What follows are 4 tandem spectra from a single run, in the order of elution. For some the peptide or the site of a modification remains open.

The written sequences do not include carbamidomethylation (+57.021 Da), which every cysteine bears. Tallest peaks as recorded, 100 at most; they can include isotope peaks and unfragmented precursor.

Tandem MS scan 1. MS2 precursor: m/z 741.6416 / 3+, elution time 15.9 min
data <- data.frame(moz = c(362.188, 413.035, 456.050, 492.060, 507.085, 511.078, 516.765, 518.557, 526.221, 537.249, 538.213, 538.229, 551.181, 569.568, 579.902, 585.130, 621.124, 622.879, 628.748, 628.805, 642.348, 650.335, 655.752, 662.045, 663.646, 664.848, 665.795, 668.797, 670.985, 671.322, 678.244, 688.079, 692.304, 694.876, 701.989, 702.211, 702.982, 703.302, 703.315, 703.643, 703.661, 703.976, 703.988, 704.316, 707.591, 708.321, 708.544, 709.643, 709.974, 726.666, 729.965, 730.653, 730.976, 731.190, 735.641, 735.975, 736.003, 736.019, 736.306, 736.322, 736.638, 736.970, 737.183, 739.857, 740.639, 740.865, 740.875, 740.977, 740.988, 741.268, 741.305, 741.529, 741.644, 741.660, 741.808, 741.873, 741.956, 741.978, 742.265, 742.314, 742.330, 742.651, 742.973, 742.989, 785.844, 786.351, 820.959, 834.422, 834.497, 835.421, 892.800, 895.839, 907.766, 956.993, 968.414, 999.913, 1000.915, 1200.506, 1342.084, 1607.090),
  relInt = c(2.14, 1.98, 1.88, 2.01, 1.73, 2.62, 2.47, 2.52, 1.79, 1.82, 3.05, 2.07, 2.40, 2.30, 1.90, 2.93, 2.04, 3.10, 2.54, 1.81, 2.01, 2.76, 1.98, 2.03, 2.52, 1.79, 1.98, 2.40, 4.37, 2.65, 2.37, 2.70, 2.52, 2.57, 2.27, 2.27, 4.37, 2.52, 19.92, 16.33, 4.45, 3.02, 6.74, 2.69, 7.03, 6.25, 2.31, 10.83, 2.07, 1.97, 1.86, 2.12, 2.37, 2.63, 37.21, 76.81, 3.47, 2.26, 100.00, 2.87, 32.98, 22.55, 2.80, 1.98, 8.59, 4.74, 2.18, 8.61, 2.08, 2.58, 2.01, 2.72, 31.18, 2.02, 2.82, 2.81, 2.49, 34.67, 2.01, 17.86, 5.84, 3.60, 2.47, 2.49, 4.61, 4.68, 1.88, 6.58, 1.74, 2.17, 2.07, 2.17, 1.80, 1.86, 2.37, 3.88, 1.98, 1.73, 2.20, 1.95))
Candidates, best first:
1) QPPYS[Phospho]PHHS[Phospho]PTPSPHGSPR | 85%
Modifications: phosphorylation on S5 and phosphorylation on S9
Elemental formula: C91H133N29O33P2
Calculated monoisotopic mass: 2221.9096 Da
Matched intensity: 50%
Protein match: Nuclear factor of activated T-cells, cytoplasmic 1 (NFATC1, O95644)
Protein positions: 274-292
Observed mass: 2221.903 Da
What each peak is:
- 736.306: p-NH3+++ iso1
- 735.975: p-NH3+++
- 735.641: p-H2O+++
- 736.638: p-NH3+++ iso2
- 741.644: p+++
- 736.970: p-NH3+++ iso3
- 834.422: y8+
- 786.351: y14++ iso1
- 785.844: y14++
- 650.335: y6+
- 516.765: y10++
- 668.797: y12++
- 835.421: y8+ iso1
- 895.839: b15-NH3++

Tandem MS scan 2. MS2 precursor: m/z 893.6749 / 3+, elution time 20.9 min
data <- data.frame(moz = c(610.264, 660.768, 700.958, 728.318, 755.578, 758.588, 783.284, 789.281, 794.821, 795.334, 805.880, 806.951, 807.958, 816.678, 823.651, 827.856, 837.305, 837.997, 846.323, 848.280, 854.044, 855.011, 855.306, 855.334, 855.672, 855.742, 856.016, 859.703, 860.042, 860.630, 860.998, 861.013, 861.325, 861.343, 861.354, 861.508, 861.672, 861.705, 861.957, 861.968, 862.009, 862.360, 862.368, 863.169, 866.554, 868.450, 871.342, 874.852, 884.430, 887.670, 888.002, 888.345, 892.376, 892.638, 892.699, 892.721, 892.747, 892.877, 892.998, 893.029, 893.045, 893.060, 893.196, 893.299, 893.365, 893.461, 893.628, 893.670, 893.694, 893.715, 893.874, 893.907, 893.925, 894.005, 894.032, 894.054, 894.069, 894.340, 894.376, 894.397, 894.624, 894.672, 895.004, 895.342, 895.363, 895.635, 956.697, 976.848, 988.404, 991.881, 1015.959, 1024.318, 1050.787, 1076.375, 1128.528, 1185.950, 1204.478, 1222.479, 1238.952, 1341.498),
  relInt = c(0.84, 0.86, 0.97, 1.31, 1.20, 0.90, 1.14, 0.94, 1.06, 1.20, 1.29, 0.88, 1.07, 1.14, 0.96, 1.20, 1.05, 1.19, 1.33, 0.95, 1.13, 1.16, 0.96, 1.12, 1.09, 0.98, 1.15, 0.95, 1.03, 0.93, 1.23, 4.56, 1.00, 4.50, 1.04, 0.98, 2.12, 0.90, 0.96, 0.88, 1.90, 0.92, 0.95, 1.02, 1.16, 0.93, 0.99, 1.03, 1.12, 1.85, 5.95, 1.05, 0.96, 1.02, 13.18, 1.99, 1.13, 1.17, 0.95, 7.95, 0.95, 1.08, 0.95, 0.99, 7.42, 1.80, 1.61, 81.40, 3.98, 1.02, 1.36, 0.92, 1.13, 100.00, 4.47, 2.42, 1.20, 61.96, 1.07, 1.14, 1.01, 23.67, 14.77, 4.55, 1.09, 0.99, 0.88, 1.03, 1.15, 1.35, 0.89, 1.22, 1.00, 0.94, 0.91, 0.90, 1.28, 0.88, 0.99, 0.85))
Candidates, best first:
1) GLSEDTRSTS[Phospho]S[Phospho]HGTDEMESSSYR | 20%
2) GLS[Phospho]EDTRSTSS[Phospho]HGTDEMESSSYR | 15%
3) GLSEDTRS[Phospho]TSS[Phospho]HGTDEMESSSYR | 10%
4) GLSEDTRST[Phospho]SS[Phospho]HGTDEMESSSYR | 10%
Observed mass: 2678.003 Da
What each peak is, taking the likeliest candidate:
- 893.670: p+++
- 888.002: p-NH3+++
- 861.013: p-H3PO4+++
- 861.343: p-H3PO4+++ iso1
- 861.672: p-H3PO4+++ iso2
- 887.670: p-H2O+++
- 991.881: b18-H3PO4++
- 728.318: y6+
- 1204.478: y10+
- 988.404: y8+
- 783.284: y13++
- 807.958: y20+++
- 837.305: b15-H2O++
- 861.354: p-H3PO4+++ iso1
- 660.768: b12-H3PO4++

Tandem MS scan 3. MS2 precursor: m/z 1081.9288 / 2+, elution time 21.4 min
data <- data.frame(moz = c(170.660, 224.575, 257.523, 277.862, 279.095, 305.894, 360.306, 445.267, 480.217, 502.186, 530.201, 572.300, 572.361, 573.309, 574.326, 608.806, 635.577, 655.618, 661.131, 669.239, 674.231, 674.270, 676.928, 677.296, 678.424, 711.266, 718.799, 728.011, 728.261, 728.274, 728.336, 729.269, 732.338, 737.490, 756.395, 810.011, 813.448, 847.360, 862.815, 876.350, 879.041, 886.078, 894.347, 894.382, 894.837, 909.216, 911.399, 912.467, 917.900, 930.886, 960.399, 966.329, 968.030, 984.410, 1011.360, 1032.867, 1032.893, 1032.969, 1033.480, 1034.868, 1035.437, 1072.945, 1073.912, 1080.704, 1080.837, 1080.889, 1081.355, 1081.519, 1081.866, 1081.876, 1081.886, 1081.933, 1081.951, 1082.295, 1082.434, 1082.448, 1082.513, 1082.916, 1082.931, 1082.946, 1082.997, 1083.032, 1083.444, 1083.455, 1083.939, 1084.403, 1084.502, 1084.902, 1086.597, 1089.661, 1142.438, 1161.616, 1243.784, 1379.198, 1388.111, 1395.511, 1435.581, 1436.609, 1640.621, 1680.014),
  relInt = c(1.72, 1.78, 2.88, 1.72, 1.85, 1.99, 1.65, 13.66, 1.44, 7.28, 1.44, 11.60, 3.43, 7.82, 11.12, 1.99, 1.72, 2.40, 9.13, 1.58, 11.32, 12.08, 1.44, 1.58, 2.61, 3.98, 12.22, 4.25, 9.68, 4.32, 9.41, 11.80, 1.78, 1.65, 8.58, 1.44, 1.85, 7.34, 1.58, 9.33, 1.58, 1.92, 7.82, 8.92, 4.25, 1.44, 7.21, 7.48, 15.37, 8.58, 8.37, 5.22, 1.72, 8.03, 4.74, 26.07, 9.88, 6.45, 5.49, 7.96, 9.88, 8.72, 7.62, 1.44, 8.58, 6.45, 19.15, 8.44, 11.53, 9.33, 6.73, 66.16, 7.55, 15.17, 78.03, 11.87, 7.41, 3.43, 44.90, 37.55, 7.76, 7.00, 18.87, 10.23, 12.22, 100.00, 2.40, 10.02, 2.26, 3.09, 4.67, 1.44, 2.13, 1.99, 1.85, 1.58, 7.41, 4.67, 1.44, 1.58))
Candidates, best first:
1) STDSSSYPSPCAS[Phospho]PSPPSSGK | 50%
2) STDSSSYPS[Phospho]PCASPSPPSSGK | 5%
Observed mass: 2161.843 Da
What each peak is, taking the likeliest candidate:
- 1082.434: p++ iso1
- 1081.933: p++
- 572.300: y6+
- 1072.945: p-H2O++
- 756.395: y8+
- 894.347: b9-H2O+
- 1435.581: y14+
- 728.274: b7+

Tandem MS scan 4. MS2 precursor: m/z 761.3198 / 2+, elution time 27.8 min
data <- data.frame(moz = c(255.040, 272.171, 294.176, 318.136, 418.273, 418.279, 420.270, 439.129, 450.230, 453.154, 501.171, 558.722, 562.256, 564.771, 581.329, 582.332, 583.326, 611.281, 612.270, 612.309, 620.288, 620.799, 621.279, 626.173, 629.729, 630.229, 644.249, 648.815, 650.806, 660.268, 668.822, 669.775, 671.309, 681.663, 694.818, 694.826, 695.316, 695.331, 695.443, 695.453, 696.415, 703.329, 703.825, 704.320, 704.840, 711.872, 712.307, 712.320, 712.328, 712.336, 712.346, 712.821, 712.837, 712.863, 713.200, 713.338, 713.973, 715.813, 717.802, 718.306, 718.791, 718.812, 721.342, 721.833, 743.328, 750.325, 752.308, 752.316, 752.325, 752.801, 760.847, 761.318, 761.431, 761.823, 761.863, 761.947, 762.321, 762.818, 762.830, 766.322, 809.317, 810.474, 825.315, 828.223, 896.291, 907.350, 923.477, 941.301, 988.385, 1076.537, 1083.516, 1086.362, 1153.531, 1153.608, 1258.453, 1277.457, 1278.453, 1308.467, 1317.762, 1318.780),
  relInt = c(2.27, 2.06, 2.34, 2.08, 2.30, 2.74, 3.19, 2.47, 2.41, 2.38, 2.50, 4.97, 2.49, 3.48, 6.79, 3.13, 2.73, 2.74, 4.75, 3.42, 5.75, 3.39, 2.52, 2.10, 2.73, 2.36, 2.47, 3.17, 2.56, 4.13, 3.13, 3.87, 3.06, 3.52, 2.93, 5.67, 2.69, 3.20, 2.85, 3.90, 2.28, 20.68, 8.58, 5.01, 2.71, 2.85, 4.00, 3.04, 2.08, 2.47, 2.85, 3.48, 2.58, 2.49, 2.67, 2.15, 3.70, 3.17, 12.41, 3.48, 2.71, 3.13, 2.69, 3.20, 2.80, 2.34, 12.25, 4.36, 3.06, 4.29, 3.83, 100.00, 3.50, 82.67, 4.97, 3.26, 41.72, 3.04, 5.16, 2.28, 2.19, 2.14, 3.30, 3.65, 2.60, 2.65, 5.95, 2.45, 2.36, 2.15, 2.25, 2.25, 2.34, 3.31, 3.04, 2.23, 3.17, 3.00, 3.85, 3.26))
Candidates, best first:
1) SPSS[Phospho]CNDLYATVK | 80%
2) SPS[Phospho]SCNDLYATVK | 15%
Protein match: Phosphoprotein associated with glycosphingolipid-enriched microdomains 1 (PAG1, Q9NWQ8)
Protein positions: 351-363
Observed mass: 1520.625 Da
What each peak is, taking the likeliest candidate:
- 761.318: p++
- 761.823: p++ iso1
- 762.321: p++ iso2
- 717.802: y12++
- 581.329: y5+
- 923.477: y8+
- 620.288: y11-H3PO4++
- 752.316: p-H2O++
- 660.268: y11-H2O++
- 828.223: b7+
- 718.306: y12++ iso1
- 582.332: y5+ iso1
- 668.822: y12-H3PO4++
- 718.812: y12++ iso2
- 762.818: p++ iso3
- 1258.453: b11-H2O+
- 713.200: b6+
- 501.171: b5-H3PO4+
- 439.129: b4+
- 941.301: b8+
- 418.273: y4+
- 1083.516: y9+
- 1086.362: b9-H2O+
- 712.328: p-H3PO4++

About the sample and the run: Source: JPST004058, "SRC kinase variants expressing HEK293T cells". The sample was prepared from Homo sapiens. Sample details: strain: HEK293T; material: cell lysate; extract: TiO2 phosphopeptide enrichment; genotype: GFP only (control). Proteolysis was carried out with trypsin.